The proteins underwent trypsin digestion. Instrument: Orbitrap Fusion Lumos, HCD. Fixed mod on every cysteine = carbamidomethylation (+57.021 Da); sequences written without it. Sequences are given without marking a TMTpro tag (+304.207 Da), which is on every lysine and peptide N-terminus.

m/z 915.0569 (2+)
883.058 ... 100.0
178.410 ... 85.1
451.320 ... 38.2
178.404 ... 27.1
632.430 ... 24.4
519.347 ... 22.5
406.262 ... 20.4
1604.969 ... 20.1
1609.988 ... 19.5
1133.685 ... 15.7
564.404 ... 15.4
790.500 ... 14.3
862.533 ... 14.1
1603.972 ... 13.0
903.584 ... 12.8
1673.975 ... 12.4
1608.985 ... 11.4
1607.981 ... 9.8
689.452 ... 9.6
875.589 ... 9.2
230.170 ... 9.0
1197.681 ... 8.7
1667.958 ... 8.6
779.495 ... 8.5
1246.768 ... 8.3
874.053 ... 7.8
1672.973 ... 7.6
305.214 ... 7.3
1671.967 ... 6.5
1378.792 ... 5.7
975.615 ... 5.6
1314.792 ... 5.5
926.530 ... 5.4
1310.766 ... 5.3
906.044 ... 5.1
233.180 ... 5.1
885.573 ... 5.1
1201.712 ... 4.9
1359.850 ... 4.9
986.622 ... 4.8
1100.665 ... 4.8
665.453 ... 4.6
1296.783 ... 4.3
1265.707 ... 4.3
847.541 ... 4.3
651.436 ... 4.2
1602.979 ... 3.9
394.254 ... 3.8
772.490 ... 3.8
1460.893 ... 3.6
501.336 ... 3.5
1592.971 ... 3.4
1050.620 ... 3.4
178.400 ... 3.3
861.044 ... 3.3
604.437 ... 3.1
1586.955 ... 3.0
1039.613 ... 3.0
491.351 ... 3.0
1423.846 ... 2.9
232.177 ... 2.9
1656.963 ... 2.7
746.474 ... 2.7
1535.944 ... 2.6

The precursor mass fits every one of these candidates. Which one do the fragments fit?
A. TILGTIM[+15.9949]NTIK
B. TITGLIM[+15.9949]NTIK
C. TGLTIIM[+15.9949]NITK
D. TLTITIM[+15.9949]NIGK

A, sequence TILGTIM[+15.9949]NTIK.

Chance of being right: 0.99
Assigned peaks: 305.21 -> intact tag | 406.26 -> b(1) | 451.32 -> y(1) | 491.35 -> a(2) | 501.34 -> b(2)-H2O | 519.35 -> b(2) | 564.40 -> y(2) | 604.44 -> a(3) | 632.43 -> b(3) | 665.45 -> y(3) | 689.45 -> b(4) | 772.49 -> b(5)-H2O | 779.50 -> y(4) | 790.50 -> b(5) | 862.53 -> y(5)-CH4SO | 875.59 -> a(6) | 883.06 -> precursor-CH4SO++ | 885.57 -> b(6)-H2O | 903.58 -> b(6) | 906.04 -> precursor-H2O++ | 926.53 -> y(5) | 975.62 -> y(6)-CH4SO | 986.62 -> b(7)-CH4SO | 1039.61 -> y(6) | 1050.62 -> b(7) | 1100.67 -> b(8)-CH4SO | 1133.69 -> y(8)-CH4SO | 1197.68 -> y(8) | 1201.71 -> b(9)-CH4SO | 1246.77 -> y(9)-CH4SO | 1265.71 -> b(9) | 1310.77 -> y(9) | 1314.79 -> b(10)-CH4SO | 1359.85 -> y(10)-CH4SO | 1378.79 -> b(10) | 1423.85 -> y(10)